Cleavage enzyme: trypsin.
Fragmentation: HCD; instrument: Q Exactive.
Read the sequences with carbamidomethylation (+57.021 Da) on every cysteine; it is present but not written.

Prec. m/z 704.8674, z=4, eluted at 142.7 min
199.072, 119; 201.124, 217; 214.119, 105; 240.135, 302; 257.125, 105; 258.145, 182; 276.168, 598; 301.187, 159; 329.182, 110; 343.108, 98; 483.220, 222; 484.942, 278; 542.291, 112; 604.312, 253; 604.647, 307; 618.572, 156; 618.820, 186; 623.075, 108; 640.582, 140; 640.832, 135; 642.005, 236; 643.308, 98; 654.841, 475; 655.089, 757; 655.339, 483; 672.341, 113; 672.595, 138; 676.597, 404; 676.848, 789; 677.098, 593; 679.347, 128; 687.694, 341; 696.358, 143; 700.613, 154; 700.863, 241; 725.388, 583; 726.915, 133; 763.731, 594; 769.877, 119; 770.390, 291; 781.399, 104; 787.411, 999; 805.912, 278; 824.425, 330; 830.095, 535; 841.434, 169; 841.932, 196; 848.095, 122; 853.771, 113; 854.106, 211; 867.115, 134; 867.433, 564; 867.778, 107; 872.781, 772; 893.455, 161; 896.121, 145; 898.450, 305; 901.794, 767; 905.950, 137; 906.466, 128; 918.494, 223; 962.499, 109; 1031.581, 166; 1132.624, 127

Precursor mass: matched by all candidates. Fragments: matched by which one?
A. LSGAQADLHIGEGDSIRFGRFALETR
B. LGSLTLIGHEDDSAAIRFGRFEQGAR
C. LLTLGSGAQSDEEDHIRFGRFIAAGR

A, i.e. LSGAQADLHIGEGDSIRFGRFALETR. Tally of matched b and y ions: 20 for A, 4 for B and 1 for C.

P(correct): 0.99
Assignments:
787.411	y21+++
676.848	y25++++ iso1
872.781	y24+++
901.794	y25+++
655.089	y24++++ iso1
276.168	y2
763.731	y20+++
677.098	y25++++ iso2
725.388	y19+++
830.095	y22+++
655.339	y24++++ iso2
654.841	y24++++
676.597	y25++++
687.694	y18+++
604.647	y16+++ iso1
240.135	b3-H2O
484.942	y12+++
604.312	y16+++
700.863	parent-NH3++++ iso1
642.005	y17+++
201.124	b2
854.106	y23+++ iso1
258.145	b3
893.455	b9
301.187	a4
700.613	parent-NH3++++
640.582	y23++++
640.832	y23++++ iso1
726.915	y12++
853.771	y23+++
542.291	y14+++
329.182	b4
962.499	y17++
257.125	int GAQ
643.308	b7